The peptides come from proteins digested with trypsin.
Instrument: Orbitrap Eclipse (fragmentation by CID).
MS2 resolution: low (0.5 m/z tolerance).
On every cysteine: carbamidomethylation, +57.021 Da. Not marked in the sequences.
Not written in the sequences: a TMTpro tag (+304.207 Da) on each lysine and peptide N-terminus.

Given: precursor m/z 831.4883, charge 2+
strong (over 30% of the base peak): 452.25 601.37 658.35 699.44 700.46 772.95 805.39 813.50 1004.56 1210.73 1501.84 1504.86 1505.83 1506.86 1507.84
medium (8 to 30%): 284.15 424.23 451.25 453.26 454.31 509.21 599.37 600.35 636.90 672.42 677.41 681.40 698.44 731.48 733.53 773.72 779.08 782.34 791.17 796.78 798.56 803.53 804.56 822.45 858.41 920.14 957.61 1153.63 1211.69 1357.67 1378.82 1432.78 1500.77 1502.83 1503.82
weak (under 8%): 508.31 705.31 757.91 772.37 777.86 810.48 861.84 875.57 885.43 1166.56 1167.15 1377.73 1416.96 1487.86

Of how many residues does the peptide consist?
Its length is 12 residues.

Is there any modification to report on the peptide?
No, none to report.

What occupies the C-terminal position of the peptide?
Arginine (R)

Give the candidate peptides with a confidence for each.
FGPVVAEWLLAR
Chance of being right: 0.99

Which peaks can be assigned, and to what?
658.35 -> y5, 858.41 -> y7, 957.61 -> y8, 1153.63 -> y10, 1210.73 -> y11, 452.25 -> b1, 509.21 -> b2, 705.31 -> b4, 804.56 -> b5, 875.57 -> b6, 1004.56 -> b7, 1416.96 -> b10, 1487.86 -> b11, 424.23 -> a1, 677.41 -> a4, 822.45 -> parent-H2O^2, 1211.69 -> y11 M+1

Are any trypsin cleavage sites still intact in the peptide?
The peptide contains none.

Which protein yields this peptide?
Reductase (KY5_2536c, A0A291Q7Z5), residues 50 to 61.